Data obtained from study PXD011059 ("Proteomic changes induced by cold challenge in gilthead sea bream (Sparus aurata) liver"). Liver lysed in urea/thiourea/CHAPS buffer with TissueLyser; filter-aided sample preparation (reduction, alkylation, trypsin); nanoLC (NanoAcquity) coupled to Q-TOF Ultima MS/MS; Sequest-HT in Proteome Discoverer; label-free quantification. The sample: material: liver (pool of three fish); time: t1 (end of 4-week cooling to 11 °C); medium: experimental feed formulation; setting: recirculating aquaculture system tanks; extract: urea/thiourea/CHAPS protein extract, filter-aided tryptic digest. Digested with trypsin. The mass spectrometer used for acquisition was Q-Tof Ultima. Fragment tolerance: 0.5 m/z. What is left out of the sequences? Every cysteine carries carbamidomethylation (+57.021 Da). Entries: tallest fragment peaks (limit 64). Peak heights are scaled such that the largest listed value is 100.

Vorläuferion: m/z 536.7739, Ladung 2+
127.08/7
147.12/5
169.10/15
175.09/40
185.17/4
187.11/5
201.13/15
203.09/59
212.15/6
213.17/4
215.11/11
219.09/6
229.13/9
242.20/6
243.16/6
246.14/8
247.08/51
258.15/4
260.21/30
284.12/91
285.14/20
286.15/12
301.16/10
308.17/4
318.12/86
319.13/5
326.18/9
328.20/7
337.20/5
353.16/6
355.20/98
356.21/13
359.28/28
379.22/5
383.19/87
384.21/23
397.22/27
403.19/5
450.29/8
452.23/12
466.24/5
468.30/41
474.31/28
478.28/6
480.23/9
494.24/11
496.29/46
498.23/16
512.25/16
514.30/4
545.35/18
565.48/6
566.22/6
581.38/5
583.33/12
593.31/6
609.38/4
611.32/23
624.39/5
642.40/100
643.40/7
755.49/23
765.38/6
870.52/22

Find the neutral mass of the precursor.
Neutral mass: 1071.533 Da; formula: (m/z − 1.00728) × 2.

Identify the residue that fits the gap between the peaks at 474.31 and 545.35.
Between the peaks lies a gap of 71.04, matching alanine (A), for which the residue mass is 71.04.

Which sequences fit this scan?
AMDLPADVIK
Certainty: high
Close rivals: none in contention

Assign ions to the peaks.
[(147.12, "y1"), (175.09, "a2"), (185.17, "b2-H2O"), (203.09, "b2"), (242.20, "y2-H2O"), (243.16, "y2-NH3"), (260.21, "y2"), (318.12, "b3"), (359.28, "y3"), (403.19, "a4"), (474.31, "y4"), (545.35, "y5"), (581.38, "b6-H2O"), (624.39, "y6-H2O"), (642.40, "y6"), (643.40, "y6 13C"), (755.49, "y7"), (870.52, "y8")]

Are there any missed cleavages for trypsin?
Zero.

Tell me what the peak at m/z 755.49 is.
m/z 755.49: y7, the last 7 residues (LPADVIK), charge 1+.

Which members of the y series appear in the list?
y1, y2, y3, y4, y5, y6, y7 and y8.

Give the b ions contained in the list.
b2 and b3.